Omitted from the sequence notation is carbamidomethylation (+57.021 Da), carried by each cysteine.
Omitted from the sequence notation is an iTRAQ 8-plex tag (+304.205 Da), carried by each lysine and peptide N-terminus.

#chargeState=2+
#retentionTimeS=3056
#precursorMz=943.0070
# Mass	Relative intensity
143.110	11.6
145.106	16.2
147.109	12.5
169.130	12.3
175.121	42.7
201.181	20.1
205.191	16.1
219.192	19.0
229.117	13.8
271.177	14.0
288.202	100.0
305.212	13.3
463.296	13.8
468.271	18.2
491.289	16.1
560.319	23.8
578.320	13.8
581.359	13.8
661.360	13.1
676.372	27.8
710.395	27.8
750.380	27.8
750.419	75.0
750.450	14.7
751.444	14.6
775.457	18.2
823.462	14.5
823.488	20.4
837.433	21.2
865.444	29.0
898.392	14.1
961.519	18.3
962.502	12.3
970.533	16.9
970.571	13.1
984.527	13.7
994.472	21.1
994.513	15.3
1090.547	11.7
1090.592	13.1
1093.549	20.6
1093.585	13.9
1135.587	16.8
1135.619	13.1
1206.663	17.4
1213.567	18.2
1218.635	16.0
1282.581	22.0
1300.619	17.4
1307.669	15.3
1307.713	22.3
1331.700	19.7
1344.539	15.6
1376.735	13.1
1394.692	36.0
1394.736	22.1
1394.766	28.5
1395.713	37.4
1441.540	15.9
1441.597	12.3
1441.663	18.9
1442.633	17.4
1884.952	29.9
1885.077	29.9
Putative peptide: WSTLVEDYGLELR
Assignment confidence: secure, 99%
Modified residues: only the fixed ones
Theoretical neutral mass: 1883.9936 Da
Precursor mass error: +3.1 ppm
Share of listed intensity explained: 34%
Bond coverage: 8 of 12
Taxon: Felis catus
Order not shown by the fragments: T3-L4, Y8-E11
Matched peaks:
- 175.121: y1
- 271.177: y2-NH3
- 288.202: y2
- 305.212: whole tag
- 463.296: a1
- 491.289: b1
- 560.319: b2-H2O
- 578.320: b2
- 661.360: b3-H2O
- 750.419: y6
- 865.444: y7
- 994.472: y8
- 1093.549: y9
- 1135.587: b7
- 1307.669: y11
- 1394.736: y12

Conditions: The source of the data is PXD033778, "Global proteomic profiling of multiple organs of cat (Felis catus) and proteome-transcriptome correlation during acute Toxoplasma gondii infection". Organism: Felis catus. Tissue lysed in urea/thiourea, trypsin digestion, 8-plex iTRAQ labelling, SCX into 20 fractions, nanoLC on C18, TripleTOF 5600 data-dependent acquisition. Experimental condition: time: 7 days post-infection. Proteins were subjected to digestion with trypsin. Note that the instrument was TripleTOF 5600.